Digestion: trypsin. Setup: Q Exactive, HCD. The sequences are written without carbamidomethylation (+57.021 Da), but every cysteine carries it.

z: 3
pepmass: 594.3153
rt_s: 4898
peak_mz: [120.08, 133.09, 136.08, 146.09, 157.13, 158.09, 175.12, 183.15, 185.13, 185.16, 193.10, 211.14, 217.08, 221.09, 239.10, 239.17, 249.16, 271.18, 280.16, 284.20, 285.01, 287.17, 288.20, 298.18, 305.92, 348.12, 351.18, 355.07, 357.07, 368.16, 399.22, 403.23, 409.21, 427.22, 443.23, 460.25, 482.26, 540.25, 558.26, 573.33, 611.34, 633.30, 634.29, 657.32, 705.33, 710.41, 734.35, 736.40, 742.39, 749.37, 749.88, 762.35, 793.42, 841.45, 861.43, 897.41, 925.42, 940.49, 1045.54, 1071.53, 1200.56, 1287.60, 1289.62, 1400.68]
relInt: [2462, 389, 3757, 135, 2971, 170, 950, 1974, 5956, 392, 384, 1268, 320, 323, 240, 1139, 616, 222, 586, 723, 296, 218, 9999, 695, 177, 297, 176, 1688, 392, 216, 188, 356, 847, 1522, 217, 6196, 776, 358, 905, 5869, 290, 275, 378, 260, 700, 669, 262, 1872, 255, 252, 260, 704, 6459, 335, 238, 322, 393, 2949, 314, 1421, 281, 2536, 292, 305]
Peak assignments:
| m/z | ion |
|---|---|
| 175.12 | y1 |
| 288.20 | y2 |
| 403.23 | y3 |
| 460.25 | y4 |
| 573.33 | y5 |
| 287.17 | y5 2+ |
| 736.40 | y6 |
| 793.42 | y7 |
| 940.49 | y8 |
| 1071.53 | y9 |
| 1287.60 | y11 |
| 1400.68 | y12 |
| 749.37 | y13 2+ |
| 185.13 | b2 |
| 284.20 | b3 |
| 710.41 | b7 |
| 841.45 | b8 |
| 1045.54 | b10 |
| 158.09 | y1-NH3 |
| 271.18 | y2-NH3 |
| 443.23 | y4-NH3 |
| 157.13 | a2 |
| 183.15 | internal-PL-CO |
| 193.10 | internal-GY-CO |
| 211.14 | internal-PL |
| 217.08 | internal-SE |
| 221.09 | internal-GY |
| 280.16 | internal-PLS-H2O |
| 298.18 | internal-PLS |
| 348.12 | internal-SEM |
| 368.16 | internal-FGY |
| 399.22 | internal-IGDL |
| 427.22 | internal-PLSE |
| 558.26 | internal-PLSEM |
| 705.33 | internal-PLSEMF |
| 120.08 | immonium F |
| 136.08 | immonium Y |
| 749.88 | y13 2+ isotope |
Assignment: ALVPLSEMFGYIGDLR (confident)
Formula: C82H129N19O23S | Monoisotopic mass: 1779.9229 Da | Precursor error: +0.6 ppm | Matched intensity: 85% | Bond coverage: 13 of 15 | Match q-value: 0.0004